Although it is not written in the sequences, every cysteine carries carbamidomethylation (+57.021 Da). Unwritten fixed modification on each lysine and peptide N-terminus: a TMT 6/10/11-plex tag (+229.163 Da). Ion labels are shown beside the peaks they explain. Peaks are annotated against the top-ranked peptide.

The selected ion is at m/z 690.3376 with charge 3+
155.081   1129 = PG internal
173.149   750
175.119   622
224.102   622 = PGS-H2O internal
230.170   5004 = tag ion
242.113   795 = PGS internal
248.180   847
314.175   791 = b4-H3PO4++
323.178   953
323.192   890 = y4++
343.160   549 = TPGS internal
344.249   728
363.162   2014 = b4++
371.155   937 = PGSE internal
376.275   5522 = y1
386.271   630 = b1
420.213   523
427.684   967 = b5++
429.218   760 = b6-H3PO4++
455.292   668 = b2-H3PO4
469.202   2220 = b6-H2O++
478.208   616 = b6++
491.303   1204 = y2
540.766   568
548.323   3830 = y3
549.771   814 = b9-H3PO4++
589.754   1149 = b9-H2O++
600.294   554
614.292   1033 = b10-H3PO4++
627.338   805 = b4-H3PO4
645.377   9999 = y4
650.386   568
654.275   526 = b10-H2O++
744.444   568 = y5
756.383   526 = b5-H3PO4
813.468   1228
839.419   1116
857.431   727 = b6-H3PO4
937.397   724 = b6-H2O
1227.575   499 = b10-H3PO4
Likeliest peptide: RS(ph)GDETPGSEVPGDK
Posterior probability: 0.99
Modified residues: phosphorylation on S2
Calculated mass: 2067.9880 Da
Mass error: +1.4 ppm
Matched intensity: 85%
Cleavages seen: 9 of 14
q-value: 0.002
From protein: Heterogeneous nuclear ribonucleoprotein U-like protein 2 (HNRNPUL2, Q1KMD3)
Protein positions: 160-174
Species: Homo sapiens
Observed mass: 2067.991 Da
Specificity: one end was not made by the enzyme
Order not fixed by the main ion series: S2-D4, P7-E10

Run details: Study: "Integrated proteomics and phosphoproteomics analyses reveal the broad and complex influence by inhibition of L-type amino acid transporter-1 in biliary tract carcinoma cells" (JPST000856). Sampled organism(s): Homo sapiens. Four biliary tract cancer cell lines were treated with the LAT1-specific inhibitor JPH203 to examine changes in protein expression and phosphorylation signalling. Treated and control samples of each cell line were labelled with tandem mass tags and analysed as whole proteome and as IMAC-enriched phosphoproteome, each labelled set split into several fractions. The sample: strain: HuCCT1; material: biliary tract cancer cells; extract: IMAC phosphopeptide enrichment. Protease used: trypsin. Measurements were performed with Q Exactive as the instrument.